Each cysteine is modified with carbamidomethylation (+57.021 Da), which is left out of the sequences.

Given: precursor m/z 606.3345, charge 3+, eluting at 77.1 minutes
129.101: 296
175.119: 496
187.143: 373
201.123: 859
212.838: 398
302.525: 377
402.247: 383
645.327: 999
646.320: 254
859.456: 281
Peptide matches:
- KGQVIVDFATIQDLNR | 90%
Elemental formula: C80H133N23O25; Calculated monoisotopic mass: 1815.9843 Da; Precursor error: -1.4 ppm; Explained intensity: 46%; Bonds covered: 4 of 15; Observed mass: 1815.982 Da
Annotation: y1 (175.119), y3 (402.247), y5 (645.327), y7 (859.456)

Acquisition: Source organism: Microbacterium sp. LEw-1055. The sample: strain: Viu22. Proteolysis: trypsin. Measured on Q Exactive HF.